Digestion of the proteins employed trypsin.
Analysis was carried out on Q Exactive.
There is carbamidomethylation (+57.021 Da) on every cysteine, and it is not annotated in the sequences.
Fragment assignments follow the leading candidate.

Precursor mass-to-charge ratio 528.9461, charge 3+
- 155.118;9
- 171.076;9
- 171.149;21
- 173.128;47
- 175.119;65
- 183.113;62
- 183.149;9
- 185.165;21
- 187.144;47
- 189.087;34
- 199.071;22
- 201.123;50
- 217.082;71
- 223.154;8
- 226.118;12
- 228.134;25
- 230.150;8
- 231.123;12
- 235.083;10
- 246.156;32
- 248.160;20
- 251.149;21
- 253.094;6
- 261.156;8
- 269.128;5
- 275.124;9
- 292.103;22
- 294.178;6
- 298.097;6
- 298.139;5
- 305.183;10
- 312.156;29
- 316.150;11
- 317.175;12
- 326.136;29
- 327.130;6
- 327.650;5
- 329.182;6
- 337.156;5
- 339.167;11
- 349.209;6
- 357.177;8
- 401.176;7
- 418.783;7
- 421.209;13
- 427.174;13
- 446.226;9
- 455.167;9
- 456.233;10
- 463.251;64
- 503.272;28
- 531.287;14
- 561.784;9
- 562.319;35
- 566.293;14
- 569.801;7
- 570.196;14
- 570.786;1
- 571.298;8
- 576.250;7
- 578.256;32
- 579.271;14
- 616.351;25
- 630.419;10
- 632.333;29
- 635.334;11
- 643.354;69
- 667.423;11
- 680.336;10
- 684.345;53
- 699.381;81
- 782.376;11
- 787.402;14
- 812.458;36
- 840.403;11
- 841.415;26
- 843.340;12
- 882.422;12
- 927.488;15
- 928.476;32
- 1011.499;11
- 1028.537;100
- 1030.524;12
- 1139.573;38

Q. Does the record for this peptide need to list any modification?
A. No, none to report.

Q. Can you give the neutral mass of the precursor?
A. 1583.816 Da. Working: subtract the proton mass 1.00728 from the m/z, then multiply by 3.

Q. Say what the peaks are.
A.
* 248.160 = y2 +TK
* 349.209 = y3 +T
* 463.251 = y4 +N
* 562.319 = y5 +V
* 699.381 = y6 +H
* 812.458 = y7 +I
* 927.488 = y8 +D
* 1028.537 = y9 +T
* 201.123 = b2 +LS
* 230.150 = y2-H2O
* 446.226 = y4-NH3
* 1139.573 = y10-NH3
* 569.801 = y10-H2O 2+
* 684.345 = y12-NH3 2+
* 183.113 = b2-H2O
* 312.156 = b3-H2O
* 173.128 = a2
* 298.139 = internal SEV-H2O
* 316.150 = internal SEV
* 329.182 = internal VQT
* 339.167 = internal EVQ-H2O
* 357.177 = internal EVQ

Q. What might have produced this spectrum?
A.
1. LSEVQTDIHVNTTK: 0.99